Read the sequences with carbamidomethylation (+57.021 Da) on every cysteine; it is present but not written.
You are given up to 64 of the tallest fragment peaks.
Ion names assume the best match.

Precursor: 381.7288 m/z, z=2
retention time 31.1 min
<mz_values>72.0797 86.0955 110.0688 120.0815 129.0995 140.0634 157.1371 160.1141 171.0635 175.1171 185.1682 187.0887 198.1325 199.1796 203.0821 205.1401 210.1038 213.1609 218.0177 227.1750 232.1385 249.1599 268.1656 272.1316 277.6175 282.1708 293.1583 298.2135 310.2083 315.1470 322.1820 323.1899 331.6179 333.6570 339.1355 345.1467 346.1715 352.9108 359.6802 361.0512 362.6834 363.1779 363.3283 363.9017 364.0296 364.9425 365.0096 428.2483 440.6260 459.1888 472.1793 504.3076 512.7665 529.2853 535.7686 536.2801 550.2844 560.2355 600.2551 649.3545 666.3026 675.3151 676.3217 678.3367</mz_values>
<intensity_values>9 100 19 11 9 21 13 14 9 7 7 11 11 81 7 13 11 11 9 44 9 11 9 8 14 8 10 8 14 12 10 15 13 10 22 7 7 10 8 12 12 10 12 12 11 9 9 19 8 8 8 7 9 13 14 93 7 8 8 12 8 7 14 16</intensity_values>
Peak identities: {"y5": 536.2801, "y6 +I": 649.3545, "b2 +LI": 227.1750, "b3 +A": 298.2135, "a2": 199.1796, "immonium L/I": 86.0955, "immonium F": 120.0815}
Ranked matches: {"LIAGFNK": 0.70}
Observed mass: 761.443 Da

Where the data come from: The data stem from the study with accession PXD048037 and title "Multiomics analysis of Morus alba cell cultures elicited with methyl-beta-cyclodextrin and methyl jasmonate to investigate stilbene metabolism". The sample is from Morus alba. Recorded for this sample: material: suspension culture cells; extract: total protein, phenol extraction, tryptic digest. Cleavage enzyme: trypsin. The spectra come from 6550 iFunnel Q-TOF LC/MS, and fragmentation was by CID.